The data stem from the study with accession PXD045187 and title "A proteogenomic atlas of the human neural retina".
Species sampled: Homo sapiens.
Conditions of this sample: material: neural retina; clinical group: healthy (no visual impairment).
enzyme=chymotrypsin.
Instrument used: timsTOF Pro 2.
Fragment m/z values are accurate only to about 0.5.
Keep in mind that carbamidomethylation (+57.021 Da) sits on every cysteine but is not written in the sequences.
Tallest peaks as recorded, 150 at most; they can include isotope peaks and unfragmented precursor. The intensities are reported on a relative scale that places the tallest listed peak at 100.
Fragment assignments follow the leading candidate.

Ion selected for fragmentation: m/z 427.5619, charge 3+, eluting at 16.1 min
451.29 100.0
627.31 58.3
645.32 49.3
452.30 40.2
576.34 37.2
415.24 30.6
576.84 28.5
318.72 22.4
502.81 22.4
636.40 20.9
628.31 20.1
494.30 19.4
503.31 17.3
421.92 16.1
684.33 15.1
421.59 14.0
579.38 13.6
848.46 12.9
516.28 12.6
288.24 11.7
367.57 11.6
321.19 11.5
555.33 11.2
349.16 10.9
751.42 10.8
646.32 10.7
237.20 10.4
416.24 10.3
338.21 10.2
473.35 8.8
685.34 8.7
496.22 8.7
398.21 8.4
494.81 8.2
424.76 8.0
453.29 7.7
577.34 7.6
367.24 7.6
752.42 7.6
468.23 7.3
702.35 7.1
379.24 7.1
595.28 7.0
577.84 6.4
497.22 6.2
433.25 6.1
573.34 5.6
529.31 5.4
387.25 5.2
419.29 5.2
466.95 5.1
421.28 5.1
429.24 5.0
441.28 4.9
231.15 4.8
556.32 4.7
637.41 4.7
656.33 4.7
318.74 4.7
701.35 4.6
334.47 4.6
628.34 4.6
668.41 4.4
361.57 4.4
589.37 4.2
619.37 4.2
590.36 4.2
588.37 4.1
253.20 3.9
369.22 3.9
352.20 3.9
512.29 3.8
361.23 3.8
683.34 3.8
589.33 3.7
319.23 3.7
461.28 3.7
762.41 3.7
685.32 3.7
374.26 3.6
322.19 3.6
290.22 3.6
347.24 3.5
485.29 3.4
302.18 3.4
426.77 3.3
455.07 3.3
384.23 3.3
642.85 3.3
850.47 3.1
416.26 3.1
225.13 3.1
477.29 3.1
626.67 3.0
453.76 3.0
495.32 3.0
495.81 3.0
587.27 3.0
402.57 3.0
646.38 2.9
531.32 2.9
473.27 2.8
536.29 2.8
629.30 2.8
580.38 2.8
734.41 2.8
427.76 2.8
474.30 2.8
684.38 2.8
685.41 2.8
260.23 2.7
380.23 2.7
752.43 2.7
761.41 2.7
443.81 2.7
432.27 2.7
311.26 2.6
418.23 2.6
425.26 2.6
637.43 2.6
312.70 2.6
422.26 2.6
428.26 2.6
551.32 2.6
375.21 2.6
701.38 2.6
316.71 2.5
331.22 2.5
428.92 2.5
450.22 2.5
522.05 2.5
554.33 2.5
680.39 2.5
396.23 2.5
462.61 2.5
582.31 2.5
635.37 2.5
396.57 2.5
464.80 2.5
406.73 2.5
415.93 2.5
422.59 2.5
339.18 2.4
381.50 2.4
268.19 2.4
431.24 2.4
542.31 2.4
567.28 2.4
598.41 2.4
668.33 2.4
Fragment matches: 338.21 = y2 | 451.29 = y3 | 579.38 = y4 | 636.40 = y5 | 318.72 = y5^2+ | 751.42 = y6 | 848.46 = y7 | 502.81 = y8^2+ | 576.34 = y9^2+ | 645.32 = b5 | 702.35 = b6 | 321.19 = y2-17 | 415.24 = b3-18 | 627.31 = b5-18 | 684.33 = b6-18 | 421.92 = p-18^3+ | 452.30 = y3 13C | 580.38 = y4 13C | 628.31 = b5-18 13C | 637.41 = y5 13C | 646.32 = b5 13C
Candidates, best first:
1. EFRPDGKLRY (prob. 0.99)
PTMs: none
Calculated mass: 1279.6673 Da
Error: -2.7 ppm
Intensity explained: 46%
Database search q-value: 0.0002
Residues the ladder does not order: R9-Y10